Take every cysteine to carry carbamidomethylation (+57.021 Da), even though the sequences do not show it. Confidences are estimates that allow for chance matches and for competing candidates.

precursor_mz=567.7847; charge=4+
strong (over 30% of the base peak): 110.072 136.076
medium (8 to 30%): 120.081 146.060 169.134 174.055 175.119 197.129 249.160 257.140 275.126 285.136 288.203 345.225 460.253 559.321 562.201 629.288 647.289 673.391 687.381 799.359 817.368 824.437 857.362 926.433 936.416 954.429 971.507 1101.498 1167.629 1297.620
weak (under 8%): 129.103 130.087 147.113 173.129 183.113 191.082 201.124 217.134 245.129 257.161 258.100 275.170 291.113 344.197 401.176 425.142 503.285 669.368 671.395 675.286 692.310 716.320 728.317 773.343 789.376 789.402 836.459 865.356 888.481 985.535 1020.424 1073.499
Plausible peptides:
1. RDEIDSTHFPVFHQVDAVR (almost certain)
Mods: none; Molecular formula: C100H150N30O31; Error: +0.6 ppm; Backbone bonds with an ion: 13 of 18; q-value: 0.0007
Peak labels:
110.072	imm. H
120.081	imm. F
954.429	b8
1101.498	b9
285.136	internal HF
824.437	y7
817.368	b7
175.119	y1
345.225	y3
1167.629	y10
687.381	y6
559.321	y5
629.288	b5
257.140	internal HF-CO
971.507	y8
799.359	b7-H2O
169.134	internal PV-CO
1297.620	b11
926.433	a8
460.253	y4
197.129	internal PV
936.416	b8-H2O
789.376	a7
669.368	y6-H2O
1073.499	a9
716.320	b6
344.197	y6++
257.161	y2-NH3
401.176	b3
245.129	internal FP
217.134	internal FP-CO

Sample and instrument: Species listed for the study: Spodoptera frugiperda and Trichoplusia ni. Recorded for this sample: strain: Sf21; material: cells; extract: tryptic peptides, high pH reversed-phase prefractionated; method: MaxQuant Andromeda peak list, HCD FTMS. The protease here was trypsin. Processing: isotope clusters collapsed and converted to charge 1; other peaks left as measured.